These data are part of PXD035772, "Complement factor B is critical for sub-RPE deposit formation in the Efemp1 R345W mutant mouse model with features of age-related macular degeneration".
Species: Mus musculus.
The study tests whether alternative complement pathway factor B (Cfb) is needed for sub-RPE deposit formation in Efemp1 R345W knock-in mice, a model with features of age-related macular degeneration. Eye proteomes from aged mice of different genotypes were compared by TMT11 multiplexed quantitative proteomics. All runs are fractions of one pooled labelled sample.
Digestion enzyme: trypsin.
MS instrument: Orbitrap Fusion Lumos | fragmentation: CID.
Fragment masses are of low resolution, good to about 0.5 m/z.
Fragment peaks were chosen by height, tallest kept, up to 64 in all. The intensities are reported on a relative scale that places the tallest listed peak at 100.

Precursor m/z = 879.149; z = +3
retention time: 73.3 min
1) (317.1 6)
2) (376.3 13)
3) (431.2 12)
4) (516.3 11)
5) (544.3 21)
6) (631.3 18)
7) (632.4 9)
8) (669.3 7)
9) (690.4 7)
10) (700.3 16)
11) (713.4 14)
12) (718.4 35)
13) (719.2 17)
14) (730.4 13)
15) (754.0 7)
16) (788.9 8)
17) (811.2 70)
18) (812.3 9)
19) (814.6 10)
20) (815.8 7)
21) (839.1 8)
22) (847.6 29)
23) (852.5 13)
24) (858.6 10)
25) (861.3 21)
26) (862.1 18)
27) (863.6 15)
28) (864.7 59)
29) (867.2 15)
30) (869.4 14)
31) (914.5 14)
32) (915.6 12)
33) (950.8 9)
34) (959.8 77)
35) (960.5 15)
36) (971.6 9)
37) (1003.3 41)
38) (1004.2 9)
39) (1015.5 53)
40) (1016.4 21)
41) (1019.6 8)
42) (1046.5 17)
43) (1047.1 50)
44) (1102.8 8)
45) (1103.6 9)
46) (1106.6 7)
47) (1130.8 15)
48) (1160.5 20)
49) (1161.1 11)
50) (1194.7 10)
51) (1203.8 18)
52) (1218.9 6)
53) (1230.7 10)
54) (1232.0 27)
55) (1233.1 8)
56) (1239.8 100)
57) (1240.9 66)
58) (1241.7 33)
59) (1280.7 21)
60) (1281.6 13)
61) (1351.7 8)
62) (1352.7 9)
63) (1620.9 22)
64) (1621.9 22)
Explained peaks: 376.3 -> y1; 730.4 -> y4; 1019.6 -> y7; 1106.6 -> y8; 1280.7 -> y10; 1351.7 -> y11; 1620.9 -> y14; 811.2 -> y14^2; 861.3 -> y15^2; 959.8 -> y17^2; 1003.3 -> y18^2; 1046.5 -> y19^2; 1160.5 -> y21^2; 431.2 -> b2; 544.3 -> b3; 631.3 -> b4; 718.4 -> b5; 914.5 -> b7; 1015.5 -> b8; 1130.8 -> b21^2; 700.3 -> b5-H2O; 516.3 -> a3; 690.4 -> a5; 852.5 -> b16^2 or y15-H2O^2; 632.4 -> b4 isotope; 719.2 -> b5 isotope; 1016.4 -> b8 isotope; 1281.6 -> y10 isotope; 1621.9 -> y14 isotope
Candidate: (tmt)-SNISSPVTPTAASSSSTTPTRK(tmt) (99%)
Formula: C105[13C]8H193N29[15N]2O40 | Share of listed intensity explained: 49% | Backbone bonds with an ion: 13 of 21 | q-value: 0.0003 | Observed mass: 2634.425 Da